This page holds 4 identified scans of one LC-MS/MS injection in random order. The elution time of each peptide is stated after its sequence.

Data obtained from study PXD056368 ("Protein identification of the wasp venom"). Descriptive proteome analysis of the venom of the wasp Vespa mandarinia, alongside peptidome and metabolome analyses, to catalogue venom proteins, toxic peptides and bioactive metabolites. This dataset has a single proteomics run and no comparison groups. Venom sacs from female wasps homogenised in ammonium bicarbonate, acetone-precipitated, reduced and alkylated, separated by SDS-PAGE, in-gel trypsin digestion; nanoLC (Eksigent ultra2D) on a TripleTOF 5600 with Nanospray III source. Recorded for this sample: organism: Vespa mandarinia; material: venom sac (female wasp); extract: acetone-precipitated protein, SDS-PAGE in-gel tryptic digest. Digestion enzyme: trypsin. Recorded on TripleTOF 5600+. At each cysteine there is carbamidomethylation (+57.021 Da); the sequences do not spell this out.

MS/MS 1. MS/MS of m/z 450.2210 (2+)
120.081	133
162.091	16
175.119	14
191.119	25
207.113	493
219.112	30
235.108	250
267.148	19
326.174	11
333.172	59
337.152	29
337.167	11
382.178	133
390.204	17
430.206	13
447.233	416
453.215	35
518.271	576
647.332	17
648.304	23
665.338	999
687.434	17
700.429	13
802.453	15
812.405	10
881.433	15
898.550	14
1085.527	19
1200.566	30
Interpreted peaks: y1 at 175.119, y3 at 390.204, y4 at 447.233, y5 at 518.271, y6 at 665.338, y6²⁺ at 333.172, y7 at 812.405, b2 at 235.108, b3 at 382.178, b4 at 453.215, y4-NH3 at 430.206, y6-H2O at 647.332, y6-NH3 at 648.304, a2 at 207.113, internal-FA-CO at 191.119, internal-FA at 219.112, immonium F at 120.081
Leading candidate: SFFAGSQR
Confidence in the match: 99%
Retention time: 23.0 min

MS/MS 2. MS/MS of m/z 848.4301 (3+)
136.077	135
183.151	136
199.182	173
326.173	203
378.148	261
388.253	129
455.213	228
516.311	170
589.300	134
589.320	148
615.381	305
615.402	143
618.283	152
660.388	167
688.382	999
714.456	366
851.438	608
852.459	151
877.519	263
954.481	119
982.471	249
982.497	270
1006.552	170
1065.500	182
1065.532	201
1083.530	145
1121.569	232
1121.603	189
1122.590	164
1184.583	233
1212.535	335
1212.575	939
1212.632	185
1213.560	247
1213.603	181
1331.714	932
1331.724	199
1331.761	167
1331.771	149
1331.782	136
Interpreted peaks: y3 at 388.253, y4 at 516.311, y5 at 615.381, y6 at 714.456, y7 at 877.519, y8 at 1006.552, y9 at 1121.569, y11 at 1331.724, b5 at 589.300, b6 at 688.382, b7 at 851.438, b8 at 982.471, b9 at 1083.530, b10 at 1212.575, b9-H2O at 1065.532, a8 at 954.481, internal-PID at 326.173, internal-EPID at 455.213, immonium Y at 136.077
Leading candidate: RGFEVVYMTEPIDEYVVQQLK
Confidence in the match: 99%
Retention time: 49.0 min

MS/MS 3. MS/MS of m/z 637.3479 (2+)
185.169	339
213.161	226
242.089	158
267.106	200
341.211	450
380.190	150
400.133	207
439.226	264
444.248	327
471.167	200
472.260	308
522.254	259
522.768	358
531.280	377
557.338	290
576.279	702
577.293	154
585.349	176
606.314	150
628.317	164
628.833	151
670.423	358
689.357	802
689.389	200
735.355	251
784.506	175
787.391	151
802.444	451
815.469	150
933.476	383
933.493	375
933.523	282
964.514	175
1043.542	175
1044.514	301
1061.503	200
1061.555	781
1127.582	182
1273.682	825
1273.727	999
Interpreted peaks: y3 at 439.226, y4 at 576.279, y5 at 689.357, y6 at 802.444, y7 at 933.493, y8 at 1061.555, y8²⁺ at 531.280, b2 at 213.161, b4 at 472.260, b5 at 585.349, b8 at 964.514, b9 at 1127.582, y8-H2O at 1043.542, y8-NH3 at 1044.514, y8-NH3²⁺ at 522.768, precursor-NH3²⁺ at 628.833
Leading candidate: LVQMILHEYK
Confidence in the match: 99%
Retention time: 28.9 min

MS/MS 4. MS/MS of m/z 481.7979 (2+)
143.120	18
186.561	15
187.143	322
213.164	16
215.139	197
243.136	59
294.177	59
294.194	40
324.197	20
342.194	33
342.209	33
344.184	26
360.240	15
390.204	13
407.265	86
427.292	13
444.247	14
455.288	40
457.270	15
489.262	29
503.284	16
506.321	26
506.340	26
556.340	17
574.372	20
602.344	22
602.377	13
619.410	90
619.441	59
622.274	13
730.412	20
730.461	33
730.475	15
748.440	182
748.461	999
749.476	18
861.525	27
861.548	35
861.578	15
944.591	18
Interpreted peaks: y2 at 294.177, y3 at 407.265, y4 at 506.340, y5 at 619.410, y6 at 748.461, y7 at 861.548, b2 at 215.139, b3 at 344.184, b4 at 457.270, b5 at 556.340, y6-H2O at 730.461, a2 at 187.143, internal-LE at 243.136, internal-LELV at 455.288
Leading candidate: TLELVLFK
Confidence in the match: 99%
Retention time: 42.8 min